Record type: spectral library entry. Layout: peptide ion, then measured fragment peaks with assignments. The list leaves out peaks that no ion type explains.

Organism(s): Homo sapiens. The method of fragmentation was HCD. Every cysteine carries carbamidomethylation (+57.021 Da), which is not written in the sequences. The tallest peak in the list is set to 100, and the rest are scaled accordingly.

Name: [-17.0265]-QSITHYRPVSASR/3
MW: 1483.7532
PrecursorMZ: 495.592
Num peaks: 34
110.07 23 H immonium
112.09 6 R-NH3 immonium
136.08 20 Y immonium
158.09 8 y1-NH3
175.12 39 y1
187.14 7 internal-IT-CO
197.13 8 internal-PV
199.07 5 b2
201.12 10 internal-SI
215.14 10 internal-IT
239.11 10 internal-TH
284.16 8 a3
308.67 6 y6²⁺
320.17 6 internal-YR
386.72 21 y7²⁺
391.88 17 y10³⁺
413.20 9 b4
420.22 21 y4
435.22 9 b7²⁺
468.26 97 y8²⁺
489.59 8 parent-H2O³⁺
519.29 7 y5
522.26 9 a5
528.27 10 y9-NH3²⁺
532.25 5 b5-H2O
536.79 100 y9²⁺
550.26 8 b5
578.30 11 y10-H2O²⁺
578.80 15 y10-NH3²⁺
587.31 97 y10²⁺
616.34 41 y6
643.85 10 y11²⁺
755.42 5 y7-NH3
918.48 8 y8-NH3
Conf.: very strong